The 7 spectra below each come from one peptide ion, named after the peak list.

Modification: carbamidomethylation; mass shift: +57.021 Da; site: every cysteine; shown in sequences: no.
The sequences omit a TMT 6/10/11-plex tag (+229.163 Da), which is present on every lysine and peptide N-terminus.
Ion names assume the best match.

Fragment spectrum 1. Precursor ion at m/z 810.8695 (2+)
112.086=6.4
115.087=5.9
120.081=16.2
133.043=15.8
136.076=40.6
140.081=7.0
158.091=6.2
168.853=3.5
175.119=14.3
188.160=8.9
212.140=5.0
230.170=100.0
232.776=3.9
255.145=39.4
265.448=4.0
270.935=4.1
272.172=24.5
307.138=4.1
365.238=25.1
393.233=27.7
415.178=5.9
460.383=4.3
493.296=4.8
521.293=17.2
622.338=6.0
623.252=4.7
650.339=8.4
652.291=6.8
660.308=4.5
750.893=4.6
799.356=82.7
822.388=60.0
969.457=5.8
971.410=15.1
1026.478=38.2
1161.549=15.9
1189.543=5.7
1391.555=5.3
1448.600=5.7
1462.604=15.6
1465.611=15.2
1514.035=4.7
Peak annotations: 175.12 y1 | 272.17 y2 | 652.29 y5 | 799.36 y6 | 971.41 y8 | 393.23 b1 | 521.29 b2 | 650.34 b3 | 822.39 b5 | 969.46 b6 | 1026.48 b7 | 1189.54 b8 | 158.09 y1-NH3 | 255.15 y2-NH3 | 415.18 y3-NH3 | 365.24 a1 | 493.30 a2 | 622.34 a3 | 1161.55 a8 | 112.09 imm(R-NH3) | 120.08 imm(F) | 133.04 imm(C(cam)) | 136.08 imm(Y) | 230.17 whole tag
Peptide call: YQQ[+0.9840]GDFGYCPR
Confidence in the match: very strong
Precursor error: +0.2 ppm | Taxon: Homo sapiens

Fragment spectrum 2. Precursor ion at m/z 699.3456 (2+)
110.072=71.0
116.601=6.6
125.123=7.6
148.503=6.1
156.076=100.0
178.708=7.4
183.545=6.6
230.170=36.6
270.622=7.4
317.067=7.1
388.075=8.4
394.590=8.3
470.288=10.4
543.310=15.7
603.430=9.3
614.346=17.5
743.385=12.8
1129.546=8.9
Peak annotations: 156.08 y1 | 543.31 b5 | 614.35 b6 | 743.39 b7 | 1129.55 b10 | 110.07 imm(H) | 230.17 whole tag
Peptide call: AGGGAAEQEELH
Confidence in the match: strong
Precursor error: -1.4 ppm | Taxon: Homo sapiens

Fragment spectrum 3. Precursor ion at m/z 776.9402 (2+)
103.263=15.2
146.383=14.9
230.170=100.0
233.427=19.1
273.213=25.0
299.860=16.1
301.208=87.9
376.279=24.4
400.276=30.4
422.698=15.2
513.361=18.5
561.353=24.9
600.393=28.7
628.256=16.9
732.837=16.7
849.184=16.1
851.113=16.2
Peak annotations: 376.28 y1 | 561.35 y3 | 301.21 b1 | 400.28 b2 | 513.36 b3 | 600.39 b4 | 273.21 a1 | 230.17 whole tag
Peptide call: AVLSNYDANK
Confidence in the match: very strong
Precursor error: -0.3 ppm | Taxon: Homo sapiens

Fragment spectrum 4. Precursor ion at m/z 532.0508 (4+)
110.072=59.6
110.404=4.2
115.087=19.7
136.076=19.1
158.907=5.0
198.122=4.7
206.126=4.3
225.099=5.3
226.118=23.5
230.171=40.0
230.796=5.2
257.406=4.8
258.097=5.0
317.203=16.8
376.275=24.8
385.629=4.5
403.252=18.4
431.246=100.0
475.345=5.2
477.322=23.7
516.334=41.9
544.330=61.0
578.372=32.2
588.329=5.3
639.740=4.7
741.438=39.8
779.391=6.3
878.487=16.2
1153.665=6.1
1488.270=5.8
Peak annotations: 376.28 y1 | 477.32 y2 | 578.37 y3 | 741.44 y4 | 878.49 y5 | 317.20 b1 | 431.25 b2 | 544.33 b3 | 403.25 a2 | 516.33 a3 | 198.12 internal PQ-CO | 226.12 internal PQ | 110.07 imm(H) | 136.08 imm(Y) | 230.17 whole tag
Peptide call: SNIPQLIDHHYTTK
Confidence in the match: very strong
Precursor error: +0.4 ppm | Taxon: Homo sapiens

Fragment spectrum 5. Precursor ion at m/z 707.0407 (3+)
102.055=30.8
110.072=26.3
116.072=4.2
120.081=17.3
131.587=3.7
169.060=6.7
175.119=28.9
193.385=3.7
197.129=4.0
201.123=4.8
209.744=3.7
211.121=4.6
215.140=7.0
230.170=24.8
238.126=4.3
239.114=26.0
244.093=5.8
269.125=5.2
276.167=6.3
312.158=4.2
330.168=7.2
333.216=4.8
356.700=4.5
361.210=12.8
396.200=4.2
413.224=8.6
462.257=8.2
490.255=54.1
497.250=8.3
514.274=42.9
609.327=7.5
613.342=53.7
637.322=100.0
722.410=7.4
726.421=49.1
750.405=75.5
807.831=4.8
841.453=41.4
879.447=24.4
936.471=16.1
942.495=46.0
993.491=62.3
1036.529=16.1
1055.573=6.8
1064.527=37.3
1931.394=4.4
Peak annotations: 175.12 y1 | 276.17 y2 | 413.22 y3 | 514.27 y4 | 613.34 y5 | 726.42 y6 | 841.45 y7 | 942.50 y8 | 1055.57 y9 | 361.21 b1 | 490.26 b2 | 637.32 b3 | 750.41 b4 | 879.45 b5 | 936.47 b6 | 993.49 b7 | 1064.53 b8 | 396.20 y3-NH3 | 497.25 y4-NH3 | 333.22 a1 | 462.26 a2 | 609.33 a3 | 722.41 a4 | 1036.53 a8 | 197.13 internal LT-H2O | 201.12 internal VT | 215.14 internal LT | 239.11 internal TH | 244.09 internal EGG | 312.16 internal LTD-H2O | 330.17 internal LTD | 102.06 imm(E) | 110.07 imm(H) | 120.08 imm(F) | 230.17 whole tag
Peptide call: MEFLEGGALTDIVTHTR
Confidence in the match: very strong
Precursor error: +1.0 ppm

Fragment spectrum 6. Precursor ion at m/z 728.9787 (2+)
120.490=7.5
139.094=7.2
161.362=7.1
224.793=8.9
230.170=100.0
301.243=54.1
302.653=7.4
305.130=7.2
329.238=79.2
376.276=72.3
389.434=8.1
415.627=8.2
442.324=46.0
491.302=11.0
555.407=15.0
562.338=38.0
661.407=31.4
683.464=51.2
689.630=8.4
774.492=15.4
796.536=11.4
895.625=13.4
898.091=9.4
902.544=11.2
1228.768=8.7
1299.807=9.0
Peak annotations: 376.28 y1 | 491.30 y2 | 562.34 y3 | 661.41 y4 | 774.49 y5 | 902.54 y6 | 329.24 b1 | 442.32 b2 | 555.41 b3 | 683.46 b4 | 895.63 b6 | 301.24 a1 | 230.17 whole tag
Peptide call: VLLQLVADK
Confidence in the match: very strong
Precursor error: -0.1 ppm | Taxon: Homo sapiens

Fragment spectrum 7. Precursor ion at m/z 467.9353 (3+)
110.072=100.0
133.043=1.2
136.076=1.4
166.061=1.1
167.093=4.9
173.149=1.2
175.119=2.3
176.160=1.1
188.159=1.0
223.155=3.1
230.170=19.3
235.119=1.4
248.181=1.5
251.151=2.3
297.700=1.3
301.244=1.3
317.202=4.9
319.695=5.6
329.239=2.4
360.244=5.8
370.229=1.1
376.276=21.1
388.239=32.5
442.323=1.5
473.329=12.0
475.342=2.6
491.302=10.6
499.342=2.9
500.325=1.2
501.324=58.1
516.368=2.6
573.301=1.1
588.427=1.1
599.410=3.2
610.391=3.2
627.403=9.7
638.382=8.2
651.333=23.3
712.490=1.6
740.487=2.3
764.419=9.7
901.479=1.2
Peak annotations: 376.28 y1 | 491.30 y2 | 651.33 y3 | 764.42 y4 | 901.48 y5 | 317.20 b1 | 388.24 b2 | 501.32 b3 | 638.38 b4 | 319.70 b4^2+ | 370.23 b2-H2O | 360.24 a2 | 473.33 a3 | 610.39 a4 | 223.16 internal IH-CO | 251.15 internal IH | 110.07 imm(H) | 133.04 imm(C(cam)) | 230.17 whole tag
Peptide call: SAIHLCDK
Confidence in the match: very strong
Precursor error: -0.8 ppm | Taxon: Homo sapiens

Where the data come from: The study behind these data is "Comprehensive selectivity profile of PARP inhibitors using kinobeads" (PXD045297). Organism of origin: Homo sapiens. Protease used: trypsin.